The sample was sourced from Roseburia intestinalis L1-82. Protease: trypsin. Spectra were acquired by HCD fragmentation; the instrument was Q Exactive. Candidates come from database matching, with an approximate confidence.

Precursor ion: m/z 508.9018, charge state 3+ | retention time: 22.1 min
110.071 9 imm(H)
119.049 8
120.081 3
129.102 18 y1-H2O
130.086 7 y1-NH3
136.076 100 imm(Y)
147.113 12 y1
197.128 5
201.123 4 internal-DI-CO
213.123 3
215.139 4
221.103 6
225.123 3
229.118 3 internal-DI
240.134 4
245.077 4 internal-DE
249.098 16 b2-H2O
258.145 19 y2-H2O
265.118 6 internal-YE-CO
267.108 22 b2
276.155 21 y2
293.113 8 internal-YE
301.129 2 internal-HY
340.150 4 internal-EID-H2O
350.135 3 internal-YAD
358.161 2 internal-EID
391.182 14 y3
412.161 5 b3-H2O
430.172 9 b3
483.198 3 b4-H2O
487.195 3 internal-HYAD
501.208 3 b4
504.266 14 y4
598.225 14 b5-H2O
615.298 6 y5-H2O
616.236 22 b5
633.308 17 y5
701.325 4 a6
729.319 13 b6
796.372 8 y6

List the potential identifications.
EHYADIYEIDEK
How sure: high, 99%
Also possible: none

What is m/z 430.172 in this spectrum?
m/z 430.172 is assigned as b3, that is, the first 3 residues (EHY), charge 1+.

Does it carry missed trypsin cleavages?
No missed cleavages.